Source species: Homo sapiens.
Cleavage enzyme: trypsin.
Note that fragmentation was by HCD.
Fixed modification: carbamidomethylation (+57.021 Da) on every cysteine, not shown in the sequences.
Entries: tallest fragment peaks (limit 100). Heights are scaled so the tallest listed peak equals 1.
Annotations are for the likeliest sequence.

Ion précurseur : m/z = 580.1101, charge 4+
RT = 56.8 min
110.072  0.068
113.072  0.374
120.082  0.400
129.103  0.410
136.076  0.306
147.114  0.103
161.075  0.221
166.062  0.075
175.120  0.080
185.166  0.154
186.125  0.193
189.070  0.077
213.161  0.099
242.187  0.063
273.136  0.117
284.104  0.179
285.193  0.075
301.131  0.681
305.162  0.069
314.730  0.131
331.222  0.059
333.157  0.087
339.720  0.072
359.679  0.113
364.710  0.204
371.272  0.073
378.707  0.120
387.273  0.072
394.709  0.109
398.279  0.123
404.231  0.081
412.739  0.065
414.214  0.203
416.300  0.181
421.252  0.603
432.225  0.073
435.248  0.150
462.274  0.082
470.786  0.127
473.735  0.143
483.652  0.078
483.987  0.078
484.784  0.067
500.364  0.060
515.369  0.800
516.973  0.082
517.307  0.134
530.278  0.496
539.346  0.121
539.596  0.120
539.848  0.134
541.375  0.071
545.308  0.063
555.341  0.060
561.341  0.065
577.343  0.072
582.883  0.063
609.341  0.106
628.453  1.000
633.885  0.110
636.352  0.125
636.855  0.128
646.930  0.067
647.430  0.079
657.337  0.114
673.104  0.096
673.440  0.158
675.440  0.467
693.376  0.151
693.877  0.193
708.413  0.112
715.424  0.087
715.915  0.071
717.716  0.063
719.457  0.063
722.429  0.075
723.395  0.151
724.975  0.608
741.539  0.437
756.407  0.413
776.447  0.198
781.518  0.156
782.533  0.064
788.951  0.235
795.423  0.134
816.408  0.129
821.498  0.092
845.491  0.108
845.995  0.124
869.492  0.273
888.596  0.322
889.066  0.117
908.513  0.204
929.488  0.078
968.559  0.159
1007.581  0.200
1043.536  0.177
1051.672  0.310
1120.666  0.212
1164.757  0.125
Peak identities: y1 = 147.114, y3 = 416.300, y4 = 515.369, y5 = 628.453, y5 2+ = 314.730, y6 = 741.539, y6 2+ = 371.272, y8 = 1051.672, y9 = 1164.757, y9 2+ = 582.883, y10 2+ = 646.930, y11 2+ = 675.440, y12 2+ = 724.975, y12 3+ = 483.652, y13 2+ = 781.518, y17 3+ = 673.104, y18 4+ = 539.346, b2 = 301.131, b3 = 414.214, b5 = 657.337, b6 = 756.407, b6 2+ = 378.707, b7 = 869.492, b7 2+ = 435.248, b8 = 968.559, b8 2+ = 484.784, b10 2+ = 577.343, b11 2+ = 633.885, b12 2+ = 715.424, b13 2+ = 788.951, b14 2+ = 845.491, y1-H2O = 129.103, y2-H2O = 242.187, a2 = 273.136, internal VI-CO = 185.166, internal GK = 186.125, internal VI = 213.161, internal VGK = 285.193, internal IVGK = 398.279, internal GKIY = 462.274, imm H = 110.072, imm F = 120.082, imm Y = 136.076, y12 3+ 13C = 483.987, y18 4+ 13C = 539.596, y18 4+ 13C2 = 539.848, y10 2+ 13C = 647.430, y17 3+ 13C = 673.440, b14 2+ 13C = 845.995
Suggested sequence: YHLKDVIVGKIYFLLVRIK
ID confidence: secure, 99%
Alternatives: none
Chemical formula: C114H185N27O24; Explained intensity: 59%; Measured neutral mass: 2316.411 Da